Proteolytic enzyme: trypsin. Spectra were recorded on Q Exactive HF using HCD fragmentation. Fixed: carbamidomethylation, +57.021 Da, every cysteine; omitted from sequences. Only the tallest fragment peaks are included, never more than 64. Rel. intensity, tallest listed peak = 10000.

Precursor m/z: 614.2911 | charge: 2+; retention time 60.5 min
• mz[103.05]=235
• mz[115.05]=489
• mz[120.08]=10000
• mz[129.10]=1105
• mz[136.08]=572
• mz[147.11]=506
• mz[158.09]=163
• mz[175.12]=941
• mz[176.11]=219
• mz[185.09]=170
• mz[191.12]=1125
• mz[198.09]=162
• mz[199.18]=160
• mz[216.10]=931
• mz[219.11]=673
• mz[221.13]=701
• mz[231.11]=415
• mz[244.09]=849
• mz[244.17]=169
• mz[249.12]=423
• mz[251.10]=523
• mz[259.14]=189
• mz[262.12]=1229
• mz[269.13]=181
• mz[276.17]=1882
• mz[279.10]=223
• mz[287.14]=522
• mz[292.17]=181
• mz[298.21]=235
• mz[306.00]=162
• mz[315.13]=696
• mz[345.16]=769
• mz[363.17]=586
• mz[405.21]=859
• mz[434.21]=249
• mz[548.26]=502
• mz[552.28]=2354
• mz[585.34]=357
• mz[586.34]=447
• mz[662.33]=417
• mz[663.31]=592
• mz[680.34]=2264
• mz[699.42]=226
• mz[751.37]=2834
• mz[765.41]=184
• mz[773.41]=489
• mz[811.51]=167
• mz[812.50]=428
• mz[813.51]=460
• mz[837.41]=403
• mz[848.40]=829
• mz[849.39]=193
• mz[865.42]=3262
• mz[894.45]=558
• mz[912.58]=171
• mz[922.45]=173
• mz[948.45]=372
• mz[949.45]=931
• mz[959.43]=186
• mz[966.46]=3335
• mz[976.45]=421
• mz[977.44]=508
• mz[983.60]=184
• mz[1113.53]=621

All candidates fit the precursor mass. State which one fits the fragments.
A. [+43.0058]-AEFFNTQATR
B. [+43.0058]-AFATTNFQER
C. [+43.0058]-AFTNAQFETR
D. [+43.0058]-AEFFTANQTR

C fits best.

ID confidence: fairly confident, 85%
Matched peaks:
- y1, 175.12
- y2, 276.17
- y3, 405.21
- y4, 552.28
- y5, 680.34
- y6, 751.37
- y7, 865.42
- y8, 966.46
- y9, 1113.53
- b1, 115.05
- b2, 262.12
- b3, 363.17
- y1-17, 158.09
- y2-17, 259.14
- y5-18, 662.33
- y5-17, 663.31
- y7-17, 848.40
- y8-18, 948.45
- y8-17, 949.45
- b3-18, 345.16
- internal TN-18, 198.09
- internal TN, 216.10
- internal FT-28, 221.13
- internal FT-18, 231.11
- internal FT, 249.12
- internal TNA-18, 269.13
- internal TNA, 287.14
- internal FTNA, 434.21
- immonium F, 120.08